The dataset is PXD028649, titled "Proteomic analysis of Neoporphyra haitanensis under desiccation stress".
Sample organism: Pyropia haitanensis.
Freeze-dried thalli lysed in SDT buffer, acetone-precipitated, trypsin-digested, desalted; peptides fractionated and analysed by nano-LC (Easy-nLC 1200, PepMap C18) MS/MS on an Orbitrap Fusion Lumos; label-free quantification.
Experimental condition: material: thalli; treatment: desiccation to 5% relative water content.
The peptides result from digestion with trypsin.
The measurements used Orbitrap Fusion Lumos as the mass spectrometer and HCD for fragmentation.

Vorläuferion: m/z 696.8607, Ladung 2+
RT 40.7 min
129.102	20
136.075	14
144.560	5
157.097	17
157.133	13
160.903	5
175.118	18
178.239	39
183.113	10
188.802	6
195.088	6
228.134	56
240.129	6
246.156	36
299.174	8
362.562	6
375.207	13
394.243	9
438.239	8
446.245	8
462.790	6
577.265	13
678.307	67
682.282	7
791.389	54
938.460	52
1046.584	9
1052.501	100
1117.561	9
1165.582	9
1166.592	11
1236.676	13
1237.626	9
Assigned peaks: 175.118 y1; 246.156 y2; 577.265 y5; 678.307 y6; 791.389 y7; 938.460 y8; 1052.501 y9; 1165.582 y10; 157.097 b2; 228.134 b3; 438.239 b5-NH3; 129.102 a2; 1166.592 y10 13C
Interpretation: GVAINFITSEDAR, 0.99
Elemental formula: C60H97N17O21
Calculated mass: 1391.7045 Da
Explained intensity: 70%
Bond coverage: 9 of 12
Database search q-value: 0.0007
Precursor neutral mass: 1391.707 Da
Stretches of unproven order: G1-V2, S9-D11